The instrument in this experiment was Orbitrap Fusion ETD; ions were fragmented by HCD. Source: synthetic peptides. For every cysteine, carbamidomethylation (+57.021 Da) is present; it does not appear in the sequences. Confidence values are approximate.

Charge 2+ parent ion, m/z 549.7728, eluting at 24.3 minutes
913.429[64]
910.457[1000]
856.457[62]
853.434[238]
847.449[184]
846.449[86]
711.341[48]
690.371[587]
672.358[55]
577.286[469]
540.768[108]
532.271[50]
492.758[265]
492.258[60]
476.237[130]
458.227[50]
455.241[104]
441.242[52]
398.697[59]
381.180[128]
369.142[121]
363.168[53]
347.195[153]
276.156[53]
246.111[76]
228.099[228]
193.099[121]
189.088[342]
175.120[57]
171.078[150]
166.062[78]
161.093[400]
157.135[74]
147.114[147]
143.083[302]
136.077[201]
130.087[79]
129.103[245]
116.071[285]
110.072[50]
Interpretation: STGYLTEAEK - 99%
PTMs: none; Formula: C47H75N11O19; Monoisotopic mass: 1097.5241 Da; Mass error: +6.3 ppm; Matched intensity: 67%; Bond coverage: 8 of 9; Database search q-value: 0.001; Precursor neutral mass: 1097.531 Da; Peptide ends: one end was not made by the enzyme; Order taken from the database: S1-T2
Peak assignments:
| m/z | ion |
|---|---|
| 129.10 | y1-H2O |
| 130.09 | y1-NH3 |
| 136.08 | imm. Y |
| 147.11 | y1 |
| 161.09 | a2 |
| 171.08 | b2-H2O |
| 189.09 | b2 |
| 228.10 | b3-H2O |
| 246.11 | b3 |
| 276.16 | y2 |
| 347.20 | y3 |
| 458.23 | y4-H2O |
| 476.24 | y4 |
| 540.77 | precursor-H2O^2 |
| 577.29 | y5 |
| 672.36 | y6-H2O |
| 690.37 | y6 |
| 853.43 | y7 |
| 910.46 | y8 |